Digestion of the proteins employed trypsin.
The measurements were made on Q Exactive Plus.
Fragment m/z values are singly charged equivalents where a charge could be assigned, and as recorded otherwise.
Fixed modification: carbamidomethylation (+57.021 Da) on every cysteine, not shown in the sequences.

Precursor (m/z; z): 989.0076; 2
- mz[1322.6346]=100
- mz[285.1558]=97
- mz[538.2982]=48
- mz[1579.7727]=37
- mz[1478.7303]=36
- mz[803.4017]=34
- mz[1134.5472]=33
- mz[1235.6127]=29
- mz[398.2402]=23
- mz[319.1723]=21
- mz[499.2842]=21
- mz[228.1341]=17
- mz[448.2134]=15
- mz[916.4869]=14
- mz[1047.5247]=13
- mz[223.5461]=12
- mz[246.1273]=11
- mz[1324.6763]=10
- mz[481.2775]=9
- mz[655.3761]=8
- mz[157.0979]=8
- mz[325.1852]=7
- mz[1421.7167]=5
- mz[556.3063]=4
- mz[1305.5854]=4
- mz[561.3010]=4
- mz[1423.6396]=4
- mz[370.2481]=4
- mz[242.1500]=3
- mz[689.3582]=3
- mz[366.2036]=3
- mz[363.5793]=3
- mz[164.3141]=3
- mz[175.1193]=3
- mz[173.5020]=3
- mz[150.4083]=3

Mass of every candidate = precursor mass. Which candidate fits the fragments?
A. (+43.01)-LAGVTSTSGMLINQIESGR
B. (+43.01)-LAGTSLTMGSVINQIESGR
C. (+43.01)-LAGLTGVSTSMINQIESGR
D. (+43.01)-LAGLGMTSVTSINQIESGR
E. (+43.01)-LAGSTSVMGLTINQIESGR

(+43.01)-LAGLTGVSTSMINQIESGR, listed as C. b and y ions matched in the spectrum: 10 for A, 10 for B, 21 for C, 12 for D and 10 for E.

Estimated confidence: 0.90
Annotation: {"1322.6346": "y12", "285.1558": "b3", "538.2982": "b6-H2O", "1579.7727": "y15", "1478.7303": "y14", "803.4017": "y7", "1134.5472": "y10", "1235.6127": "y11", "398.2402": "b4", "319.1723": "y3", "499.2842": "b5", "228.1341": "b2", "448.2134": "y4", "916.4869": "y8", "1047.5247": "y9", "481.2775": "b5-H2O", "655.3761": "b7", "157.0979": "b1", "1421.7167": "y13", "556.3063": "b6", "561.3010": "y5", "370.2481": "a4", "242.1500": "int. QI", "689.3582": "y6", "175.1193": "y1"}